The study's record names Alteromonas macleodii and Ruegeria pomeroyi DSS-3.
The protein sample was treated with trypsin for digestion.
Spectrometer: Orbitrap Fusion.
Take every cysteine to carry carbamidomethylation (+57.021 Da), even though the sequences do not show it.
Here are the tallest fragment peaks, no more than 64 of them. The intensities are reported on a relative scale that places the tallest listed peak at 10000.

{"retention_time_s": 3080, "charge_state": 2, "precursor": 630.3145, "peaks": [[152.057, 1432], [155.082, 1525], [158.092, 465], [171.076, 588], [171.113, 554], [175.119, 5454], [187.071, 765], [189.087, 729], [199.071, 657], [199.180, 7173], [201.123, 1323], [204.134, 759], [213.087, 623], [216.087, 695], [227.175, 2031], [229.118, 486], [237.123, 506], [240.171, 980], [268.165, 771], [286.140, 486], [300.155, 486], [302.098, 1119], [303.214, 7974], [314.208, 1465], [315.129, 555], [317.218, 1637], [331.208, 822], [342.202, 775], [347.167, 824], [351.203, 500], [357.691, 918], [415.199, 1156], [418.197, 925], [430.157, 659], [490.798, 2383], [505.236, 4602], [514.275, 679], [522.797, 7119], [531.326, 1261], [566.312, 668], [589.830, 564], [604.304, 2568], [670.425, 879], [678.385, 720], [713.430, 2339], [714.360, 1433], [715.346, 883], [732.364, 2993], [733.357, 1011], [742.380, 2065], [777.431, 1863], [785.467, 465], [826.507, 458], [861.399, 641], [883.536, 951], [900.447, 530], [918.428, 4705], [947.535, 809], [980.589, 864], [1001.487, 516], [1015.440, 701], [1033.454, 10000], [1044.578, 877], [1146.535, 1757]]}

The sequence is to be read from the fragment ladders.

The precursor at m/z 630.3145, charge 2+, has a neutral mass of 1258.614 Da.

In the y series, reading runs from the C-terminus and begins at water plus a proton (19.018):
y1 175.119: +156.101 = R
y3 347.167: +172.048 = maybe D + G; order not shown
y5 505.236: +158.069 = maybe A + S, or G + T; order not shown
y6 604.304: +99.068 = V
y7 732.364: +128.060 = Q
y8 861.399: +129.035 = E
y9 918.428: +57.029 = G
y10 1033.454: +115.026 = D
y11 1146.535: +113.081 = L/I
The gap from the last y ion to the whole peptide (MH+) is 113.09, which corresponds to L/I

b series, read from the N-terminus, beginning at a proton (1.007):
b2 227.175: +226.168 = tentatively L/I + L/I
b3 342.202: +115.027 = D

Partial sequence: LLDGEQV{158.069}{172.048}R. Leu and Ile weigh the same, so both are written L.

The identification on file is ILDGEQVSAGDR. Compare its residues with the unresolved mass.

Gap 158.069 -> SA (158.069)
Gap 172.048 -> GD (172.048)
Its calculated mass is 1258.615 Da, and the precursor gives 1258.614.

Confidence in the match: 99%
Fragment annotation:
y_1	175.119
y_3	347.167
y_5	505.236
y_6	604.304
y_7	732.364
y_8	861.399
y_9	918.428
y_10	1033.454
y_11	1146.535
b_2	227.175
b_3	342.202
y_1-17	158.092
y_10-18	1015.440
a_2	199.180
a_3	314.208
internal GE	187.071
internal LD-28	201.123
internal LD	229.118
internal LDG	286.140
internal DGE	302.098
internal GEQ	315.129
internal DGEQ	430.157